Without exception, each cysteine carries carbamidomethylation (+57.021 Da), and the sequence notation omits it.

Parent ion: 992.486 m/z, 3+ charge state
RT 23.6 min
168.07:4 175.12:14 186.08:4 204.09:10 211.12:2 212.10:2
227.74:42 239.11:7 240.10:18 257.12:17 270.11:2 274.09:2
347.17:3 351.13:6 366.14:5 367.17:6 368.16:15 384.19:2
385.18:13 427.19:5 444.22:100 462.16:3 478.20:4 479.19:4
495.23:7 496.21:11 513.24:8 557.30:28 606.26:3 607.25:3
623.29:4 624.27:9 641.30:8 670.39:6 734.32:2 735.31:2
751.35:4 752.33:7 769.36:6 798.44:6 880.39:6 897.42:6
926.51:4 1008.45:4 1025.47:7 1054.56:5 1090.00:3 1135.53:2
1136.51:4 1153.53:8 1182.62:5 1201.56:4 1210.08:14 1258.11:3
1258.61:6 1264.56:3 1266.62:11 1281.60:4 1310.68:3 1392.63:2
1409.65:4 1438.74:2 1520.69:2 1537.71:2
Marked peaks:
ion	m/z
y1 +R	175.12
y3 +GD	347.17
y4 +P	444.22
y5 +L	557.30
y6 +I	670.39
y7 +Q	798.44
y8 +Q	926.51
y9 +Q	1054.56
y10 +Q	1182.62
y11 +Q	1310.68
y12 +Q	1438.74
y4-NH3	427.19
internal-QQ	257.12
internal-PGD	270.11
internal-QQQ	385.18
internal-QQQQ	513.24
Candidates: {"QKQQQQQQQQQQQQQQQQILPGDR": "90%"}
Mods: none
Elemental formula: C120H199N45O44
Calculated monoisotopic mass: 2974.4718 Da
Intensity explained: 43%
Bond coverage: 11 of 23
Specificity: one end was not made by the enzyme
Residues the ladder does not order: Q1-Q12, G22-D23

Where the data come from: Digested with trypsin. Acquired with HCD fragmentation.